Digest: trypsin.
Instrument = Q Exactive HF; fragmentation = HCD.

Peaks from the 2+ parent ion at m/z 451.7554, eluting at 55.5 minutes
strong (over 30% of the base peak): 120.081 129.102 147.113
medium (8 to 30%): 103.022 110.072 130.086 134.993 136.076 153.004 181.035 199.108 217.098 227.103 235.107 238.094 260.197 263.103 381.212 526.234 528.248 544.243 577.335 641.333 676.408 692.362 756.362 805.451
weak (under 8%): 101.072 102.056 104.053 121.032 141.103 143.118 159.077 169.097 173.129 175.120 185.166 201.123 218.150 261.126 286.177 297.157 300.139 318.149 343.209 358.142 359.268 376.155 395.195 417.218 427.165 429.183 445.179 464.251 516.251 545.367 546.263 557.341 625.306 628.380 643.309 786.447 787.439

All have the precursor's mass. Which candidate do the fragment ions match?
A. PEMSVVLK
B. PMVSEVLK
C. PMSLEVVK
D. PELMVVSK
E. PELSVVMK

A - PEMSVVLK. b and y ions matched: 11 for A, 6 for B, 2 for C, 4 for D and 4 for E.

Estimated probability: 0.99
Marked peaks: imm. E at 102.056, imm. M at 104.053, y1-H2O at 129.102, y1-NH3 at 130.086, y1 at 147.113, a2 at 199.108, b2 at 227.103, y2 at 260.197, internal-SVV at 286.177, internal-MSV-H2O at 300.139, internal-MSV at 318.149, b3 at 358.142, y3 at 359.268, internal-MSVV at 417.218, b4-H2O at 427.165, b4 at 445.179, a5 at 516.251, b5-H2O at 526.234, b5 at 544.243, y5 at 545.367, b6-H2O at 625.306, b6 at 643.309, y6 at 676.408, y7-H2O at 787.439, y7 at 805.451